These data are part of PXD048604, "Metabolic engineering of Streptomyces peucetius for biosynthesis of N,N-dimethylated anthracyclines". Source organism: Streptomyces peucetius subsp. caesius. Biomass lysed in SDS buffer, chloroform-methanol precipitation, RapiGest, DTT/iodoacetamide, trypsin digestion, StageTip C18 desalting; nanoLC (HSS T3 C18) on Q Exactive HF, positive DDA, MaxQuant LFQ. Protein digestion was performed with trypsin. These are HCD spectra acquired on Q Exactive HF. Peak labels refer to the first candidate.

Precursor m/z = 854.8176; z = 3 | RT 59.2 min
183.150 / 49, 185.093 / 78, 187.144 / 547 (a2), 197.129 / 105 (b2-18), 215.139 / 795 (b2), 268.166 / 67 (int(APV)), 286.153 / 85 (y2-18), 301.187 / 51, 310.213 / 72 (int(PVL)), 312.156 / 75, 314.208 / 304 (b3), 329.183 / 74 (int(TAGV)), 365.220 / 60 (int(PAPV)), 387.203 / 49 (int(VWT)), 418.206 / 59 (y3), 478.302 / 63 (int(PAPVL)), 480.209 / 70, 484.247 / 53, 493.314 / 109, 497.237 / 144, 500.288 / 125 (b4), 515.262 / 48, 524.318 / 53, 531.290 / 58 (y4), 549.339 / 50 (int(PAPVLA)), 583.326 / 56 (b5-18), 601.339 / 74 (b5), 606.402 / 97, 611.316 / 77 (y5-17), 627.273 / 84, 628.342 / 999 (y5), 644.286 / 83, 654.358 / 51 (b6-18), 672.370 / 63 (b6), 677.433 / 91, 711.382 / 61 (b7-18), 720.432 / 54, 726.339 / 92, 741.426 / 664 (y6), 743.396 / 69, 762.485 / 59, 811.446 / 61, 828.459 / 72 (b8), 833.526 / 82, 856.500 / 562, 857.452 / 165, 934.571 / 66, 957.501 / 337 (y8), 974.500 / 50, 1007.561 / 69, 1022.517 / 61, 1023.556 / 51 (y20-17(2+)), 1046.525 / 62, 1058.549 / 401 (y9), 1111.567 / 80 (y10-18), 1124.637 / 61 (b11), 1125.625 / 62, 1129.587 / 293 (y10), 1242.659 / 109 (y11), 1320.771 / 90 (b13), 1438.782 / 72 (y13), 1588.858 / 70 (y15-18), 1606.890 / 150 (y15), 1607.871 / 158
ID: TLVWTAGVKPAPVLATTDLPLNER [0.99]
PTMs: none; Chemical formula: C117H192N30O34; Explained intensity: 70%; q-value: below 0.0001